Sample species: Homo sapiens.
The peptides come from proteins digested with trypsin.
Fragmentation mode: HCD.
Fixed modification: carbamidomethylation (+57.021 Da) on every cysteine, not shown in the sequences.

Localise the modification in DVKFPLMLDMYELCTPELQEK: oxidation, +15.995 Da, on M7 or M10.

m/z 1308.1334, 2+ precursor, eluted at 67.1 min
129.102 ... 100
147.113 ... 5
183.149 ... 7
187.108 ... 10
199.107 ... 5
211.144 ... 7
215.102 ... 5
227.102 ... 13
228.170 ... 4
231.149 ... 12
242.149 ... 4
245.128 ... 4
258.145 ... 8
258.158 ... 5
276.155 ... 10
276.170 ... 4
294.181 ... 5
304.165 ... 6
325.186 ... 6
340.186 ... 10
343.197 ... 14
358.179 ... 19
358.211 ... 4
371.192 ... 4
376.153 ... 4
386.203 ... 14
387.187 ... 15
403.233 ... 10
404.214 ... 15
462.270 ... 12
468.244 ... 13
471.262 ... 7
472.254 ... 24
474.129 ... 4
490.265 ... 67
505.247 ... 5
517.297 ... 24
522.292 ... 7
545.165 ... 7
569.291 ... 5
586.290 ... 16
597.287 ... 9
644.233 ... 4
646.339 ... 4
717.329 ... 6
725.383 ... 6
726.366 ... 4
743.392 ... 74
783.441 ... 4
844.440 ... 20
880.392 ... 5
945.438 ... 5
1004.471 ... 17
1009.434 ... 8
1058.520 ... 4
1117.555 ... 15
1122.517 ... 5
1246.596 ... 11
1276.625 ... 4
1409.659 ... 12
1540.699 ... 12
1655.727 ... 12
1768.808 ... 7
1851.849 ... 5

The position is M7, as in DVKFPLM(+15.99)LDMYELCTPELQEK. The signal assigned to y12 at 1540.699, y13 at 1655.727 and y14 at 1768.808 is compatible with M7 and not with M10.

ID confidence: 0.99
Labelled peaks: y1 147.113 | y2 276.155 | y3 404.214 | y4 517.297 | y5 646.339 | y6 743.392 | y7 844.440 | y8 1004.471 | y9 1117.555 | y10 1246.596 | y11 1409.659 | y12 1540.699 | y13 1655.727 | y14 1768.808 | b2 215.102 | b3 343.197 | b4 490.265 | y1-H2O 129.102 | y2-H2O 258.145 | y3-H2O 386.203 | y3-NH3 387.187 | y6-H2O 725.383 | y6-NH3 726.366 | y15-CH4SO 1851.849 | b3-H2O 325.186 | b4-H2O 472.254 | b7-CH4SO 783.441 | b9-NH3 1058.520 | a2 187.108 | a4 462.270 | int(PL-CO) 183.149 | int(TP) 199.107 | int(PL) 211.144 | int(PE) 227.102 | int(VK) 228.170 | int(LQ) 242.149 | int(FP) 245.128 | int(KF) 276.170 | int(PEL) 340.186 | int(PLM(+15.99)) 358.179 | int(FPL) 358.211 | int(ELQ) 371.192 | int(M(+15.99)LD) 376.153 | int(PELQ) 468.244 | int(PLM(+15.99)L) 471.262 | int(FPLM(+15.99)) 505.247 | int(PLM(+15.99)LD) 586.290 | int(PELQE) 597.287 | int(PLM(+15.99)LDM) 717.329